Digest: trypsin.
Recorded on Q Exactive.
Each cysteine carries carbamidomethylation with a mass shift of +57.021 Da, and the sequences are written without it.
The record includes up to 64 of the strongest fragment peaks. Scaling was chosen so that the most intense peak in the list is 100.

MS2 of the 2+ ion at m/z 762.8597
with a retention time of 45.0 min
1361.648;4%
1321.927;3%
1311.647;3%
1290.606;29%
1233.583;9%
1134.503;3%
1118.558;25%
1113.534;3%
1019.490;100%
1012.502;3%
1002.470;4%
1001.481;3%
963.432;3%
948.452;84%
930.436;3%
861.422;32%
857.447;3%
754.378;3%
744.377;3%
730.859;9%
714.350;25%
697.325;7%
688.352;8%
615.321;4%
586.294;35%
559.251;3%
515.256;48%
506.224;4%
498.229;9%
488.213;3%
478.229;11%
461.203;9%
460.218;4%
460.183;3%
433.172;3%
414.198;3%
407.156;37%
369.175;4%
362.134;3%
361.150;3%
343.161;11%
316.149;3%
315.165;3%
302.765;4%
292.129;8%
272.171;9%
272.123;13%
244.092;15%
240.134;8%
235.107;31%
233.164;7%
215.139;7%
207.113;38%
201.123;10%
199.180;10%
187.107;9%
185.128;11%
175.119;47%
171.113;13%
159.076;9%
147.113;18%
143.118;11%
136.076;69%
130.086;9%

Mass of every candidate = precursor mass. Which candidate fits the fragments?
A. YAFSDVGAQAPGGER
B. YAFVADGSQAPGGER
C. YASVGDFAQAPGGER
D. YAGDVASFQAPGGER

(D)
The matched b and y ions number 7 for A, 7 for B, 8 for C and 15 for D.

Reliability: confident, 99%
Interpreted peaks:
  136.076 imm Y
  143.118 VA-CO internal
  159.076 AS internal
  171.113 VA internal
  175.119 y1
  207.113 a2
  235.107 b2
  244.092 AGD internal
  272.123 GDV internal
  292.129 b3
  343.161 AGDV internal
  407.156 b4
  478.229 a5
  488.213 b5-H2O
  498.229 y5-NH3
  506.224 b5
  515.256 y5
  559.251 b6-H2O
  586.294 y6
  697.325 y7-NH3
  714.350 y7
  861.422 y8
  930.436 y9-H2O
  948.452 y9
  1001.481 y10-H2O
  1002.470 y10-NH3
  1019.490 y10
  1118.558 y11
  1233.583 y12
  1290.606 y13
  1361.648 y14